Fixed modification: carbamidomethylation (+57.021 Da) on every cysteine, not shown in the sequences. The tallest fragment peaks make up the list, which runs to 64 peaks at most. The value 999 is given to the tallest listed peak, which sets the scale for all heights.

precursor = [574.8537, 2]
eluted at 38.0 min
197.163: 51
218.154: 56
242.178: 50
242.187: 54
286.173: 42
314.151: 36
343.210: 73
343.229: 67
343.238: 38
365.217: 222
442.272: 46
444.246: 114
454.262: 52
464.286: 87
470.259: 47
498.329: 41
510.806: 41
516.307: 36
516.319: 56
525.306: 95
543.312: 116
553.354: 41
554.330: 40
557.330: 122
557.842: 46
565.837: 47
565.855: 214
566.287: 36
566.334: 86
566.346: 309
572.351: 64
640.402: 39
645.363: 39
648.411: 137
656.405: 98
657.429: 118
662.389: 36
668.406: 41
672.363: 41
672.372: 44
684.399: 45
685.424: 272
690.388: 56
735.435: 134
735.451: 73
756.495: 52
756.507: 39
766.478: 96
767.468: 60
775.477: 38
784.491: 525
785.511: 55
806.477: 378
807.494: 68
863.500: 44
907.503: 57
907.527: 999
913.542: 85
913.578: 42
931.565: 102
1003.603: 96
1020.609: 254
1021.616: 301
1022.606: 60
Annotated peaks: 218.154: y2+, 242.187: b2+, 343.210: b7++, 343.238: b3+, 365.217: y3+, 454.262: y9++, 464.286: y4+, 510.806: y10++, 554.330: b6-H2O+, 565.855: precursor-H2O++, 566.346: precursor-NH3++, 572.351: b6+, 648.411: y6+, 657.429: a7+, 668.406: b7-NH3+, 685.424: b7+, 735.435: y7+, 756.495: a8+, 766.478: b8-H2O+, 767.468: b8-NH3+, 784.491: b8+, 806.477: y8+, 907.527: y9+, 913.542: b9-H2O+, 931.565: b9+, 1020.609: y10+, 1021.616: y10+ M+1
Suggested sequence: KLTASALVFAK, 0.99
Precursor error: -3.2 ppm
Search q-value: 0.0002
Precursor neutral mass: 1147.693 Da

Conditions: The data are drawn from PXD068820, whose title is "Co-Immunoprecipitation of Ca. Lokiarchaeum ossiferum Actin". The sample material stems from Candidatus Lokiarchaeum ossiferum. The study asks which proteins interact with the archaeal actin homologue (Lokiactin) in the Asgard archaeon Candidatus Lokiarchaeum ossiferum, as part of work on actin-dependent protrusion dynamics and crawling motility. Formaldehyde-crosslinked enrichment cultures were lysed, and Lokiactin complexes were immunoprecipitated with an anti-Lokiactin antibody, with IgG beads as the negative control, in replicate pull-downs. The sample: material: formaldehyde-crosslinked cell lysate; treatment: IgG beads (control); extract: immunoprecipitation, on-bead digest. The proteins were cleaved with trypsin. MS/MS acquired on timsTOF HT.